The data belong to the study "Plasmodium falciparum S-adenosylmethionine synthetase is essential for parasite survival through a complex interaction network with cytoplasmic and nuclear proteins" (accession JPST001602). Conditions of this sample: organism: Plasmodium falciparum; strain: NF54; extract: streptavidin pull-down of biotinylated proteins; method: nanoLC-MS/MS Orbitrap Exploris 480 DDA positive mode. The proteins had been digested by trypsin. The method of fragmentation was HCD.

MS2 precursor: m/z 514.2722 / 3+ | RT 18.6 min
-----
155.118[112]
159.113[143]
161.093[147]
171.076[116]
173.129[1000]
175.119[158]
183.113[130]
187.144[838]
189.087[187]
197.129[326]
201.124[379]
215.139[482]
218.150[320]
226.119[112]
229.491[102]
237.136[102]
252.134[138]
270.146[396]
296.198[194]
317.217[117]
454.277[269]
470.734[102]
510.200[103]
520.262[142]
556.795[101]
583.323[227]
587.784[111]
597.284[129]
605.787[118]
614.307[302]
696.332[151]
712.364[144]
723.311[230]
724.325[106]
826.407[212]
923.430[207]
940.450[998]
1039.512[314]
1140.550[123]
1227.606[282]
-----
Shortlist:
#1 ITVSTVNNEEHVAK (0.99)
Formula: C65H109N19O24
Precursor mass error: +3.6 ppm
Matched intensity: 69%
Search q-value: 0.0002
Order not fixed by the main ion series: I1-T2, A13-K14
Identified fragments: 159.113 [y(3)++], 161.093 [ST-CO internal], 171.076 [ST-H2O internal], 187.144 [a(2)+], 189.087 [ST internal], 197.129 [b(2)-H2O+], 201.124 [y(2)-NH3+], 215.139 [b(2)+], 218.150 [y(2)+], 237.136 [HV internal], 296.198 [b(3)-H2O+], 317.217 [y(3)+], 454.277 [y(4)+], 470.734 [y(8)++], 520.262 [y(9)++], 583.323 [y(5)+], 605.787 [y(11)-NH3++], 614.307 [y(11)++], 712.364 [y(6)+], 826.407 [y(7)+], 923.430 [y(8)-NH3+], 940.450 [y(8)+], 1039.512 [y(9)+], 1140.550 [y(10)+], 1227.606 [y(11)+]